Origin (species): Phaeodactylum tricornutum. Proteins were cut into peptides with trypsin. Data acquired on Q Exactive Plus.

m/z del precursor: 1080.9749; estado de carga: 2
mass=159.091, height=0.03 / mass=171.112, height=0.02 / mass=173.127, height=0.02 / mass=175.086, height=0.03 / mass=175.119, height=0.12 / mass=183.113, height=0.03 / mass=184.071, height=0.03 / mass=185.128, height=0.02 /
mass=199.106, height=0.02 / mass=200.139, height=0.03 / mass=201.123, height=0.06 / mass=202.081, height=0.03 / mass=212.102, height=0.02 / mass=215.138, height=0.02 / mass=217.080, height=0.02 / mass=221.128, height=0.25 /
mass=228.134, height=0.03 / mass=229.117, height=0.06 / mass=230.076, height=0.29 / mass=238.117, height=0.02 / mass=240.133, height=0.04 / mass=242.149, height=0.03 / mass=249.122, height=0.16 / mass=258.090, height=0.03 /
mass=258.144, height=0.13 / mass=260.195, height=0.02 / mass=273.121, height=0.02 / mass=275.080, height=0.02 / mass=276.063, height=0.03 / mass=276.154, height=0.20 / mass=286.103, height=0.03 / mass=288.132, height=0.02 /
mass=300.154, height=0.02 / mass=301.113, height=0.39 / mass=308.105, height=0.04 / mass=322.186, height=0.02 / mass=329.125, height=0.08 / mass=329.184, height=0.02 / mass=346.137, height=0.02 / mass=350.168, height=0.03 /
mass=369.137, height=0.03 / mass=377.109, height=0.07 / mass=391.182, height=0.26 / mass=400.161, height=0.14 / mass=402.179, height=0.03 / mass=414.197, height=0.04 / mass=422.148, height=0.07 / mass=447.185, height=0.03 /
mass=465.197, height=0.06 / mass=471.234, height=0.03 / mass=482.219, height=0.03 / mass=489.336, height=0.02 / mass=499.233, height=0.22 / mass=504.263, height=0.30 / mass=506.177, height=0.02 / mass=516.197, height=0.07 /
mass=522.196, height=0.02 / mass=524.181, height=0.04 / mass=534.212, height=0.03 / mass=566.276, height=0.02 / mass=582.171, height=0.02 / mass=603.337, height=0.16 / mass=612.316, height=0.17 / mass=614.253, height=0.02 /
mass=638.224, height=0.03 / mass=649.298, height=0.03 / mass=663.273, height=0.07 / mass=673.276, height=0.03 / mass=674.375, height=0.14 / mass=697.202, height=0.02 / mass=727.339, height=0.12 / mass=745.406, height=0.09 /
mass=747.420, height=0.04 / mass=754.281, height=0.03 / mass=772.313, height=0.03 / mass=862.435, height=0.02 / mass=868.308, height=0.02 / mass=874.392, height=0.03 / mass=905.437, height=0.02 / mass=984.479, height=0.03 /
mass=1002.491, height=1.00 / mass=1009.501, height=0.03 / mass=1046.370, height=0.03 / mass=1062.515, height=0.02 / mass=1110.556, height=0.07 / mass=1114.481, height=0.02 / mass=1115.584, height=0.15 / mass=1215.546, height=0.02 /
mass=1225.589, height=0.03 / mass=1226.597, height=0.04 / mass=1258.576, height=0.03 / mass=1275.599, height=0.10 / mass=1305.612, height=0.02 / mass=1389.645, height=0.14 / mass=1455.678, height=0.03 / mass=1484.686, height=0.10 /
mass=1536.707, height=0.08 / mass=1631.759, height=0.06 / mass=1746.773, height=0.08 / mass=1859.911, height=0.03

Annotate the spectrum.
{"y2": 276.154, "y3": 391.182, "y4": 504.263, "y5": 603.337, "y6": 674.375, "y7": 745.406, "y8": 905.437, "y9": 1002.491, "y10": 1115.584, "y11": 1275.599, "y12": 1389.645, "y13": 1536.707, "b2": 249.122, "b3": 350.168, "b4": 465.197, "b8": 1046.370, "y2-H2O": 258.144, "y9-H2O": 984.479, "y11-NH3": 1258.576, "b4-H2O": 447.185, "b6-H2O": 754.281, "a2": 221.128, "int AV": 171.112, "int ID-CO": 201.123, "int TD": 217.080, "int ID": 229.117, "int AAV": 242.149, "int PC(cam)": 258.090, "int NC(cam)": 275.080, "int DC(cam)": 276.063, "int C(cam)F": 308.105, "int PC(cam)A": 329.125, "int TDC(cam)": 377.109, "int PC(cam)AA": 400.161, "int C(cam)AAV": 402.179, "int C(cam)FN": 422.148, "int PC(cam)AAV": 499.233, "int FTDC(cam)": 524.181, "int PC(cam)AAVI": 612.316}

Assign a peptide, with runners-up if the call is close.
TFTDC(cam)FNC(cam)LPC(cam)AAVIDEK - 99%